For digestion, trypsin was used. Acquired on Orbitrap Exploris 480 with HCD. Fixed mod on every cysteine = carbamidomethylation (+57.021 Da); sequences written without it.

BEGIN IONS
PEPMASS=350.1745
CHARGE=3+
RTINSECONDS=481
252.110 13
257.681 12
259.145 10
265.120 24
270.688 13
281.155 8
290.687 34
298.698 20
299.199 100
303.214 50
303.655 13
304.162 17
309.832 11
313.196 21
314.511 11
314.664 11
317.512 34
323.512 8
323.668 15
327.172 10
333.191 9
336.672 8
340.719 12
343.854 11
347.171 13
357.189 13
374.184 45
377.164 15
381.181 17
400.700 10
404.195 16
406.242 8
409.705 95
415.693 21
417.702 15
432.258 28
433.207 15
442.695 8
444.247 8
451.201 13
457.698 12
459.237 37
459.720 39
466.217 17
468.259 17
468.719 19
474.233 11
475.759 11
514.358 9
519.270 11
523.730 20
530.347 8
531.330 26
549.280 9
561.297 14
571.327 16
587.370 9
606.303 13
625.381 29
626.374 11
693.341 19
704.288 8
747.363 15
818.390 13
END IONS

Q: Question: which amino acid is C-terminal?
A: It is arginine (R).

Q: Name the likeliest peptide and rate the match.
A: MVAGEKEER 99%

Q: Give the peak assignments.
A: 281.155 = y4^2; 304.162 = y2; 336.672 = y5-H2O^2; 374.184 = y6^2; 400.700 = y7-H2O^2; 409.705 = y7^2; 433.207 = y3; 459.237 = y8^2; 561.297 = y4; 747.363 = y6; 818.390 = y7

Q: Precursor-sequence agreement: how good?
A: From the calculated m/z, 350.1746, an error of -0.2 ppm follows.

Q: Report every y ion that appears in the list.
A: y2, y3, y4, y6, y7 and y8.

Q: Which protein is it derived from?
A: AMP-dependent synthetase (BHS09_07550, A0AAE6KR34), residues 582 to 590; number of other genes with the same peptide: 1.

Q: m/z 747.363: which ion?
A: You are looking at y6 at m/z 747.363, which corresponds to the last 6 residues (GEKEER), charge 1+.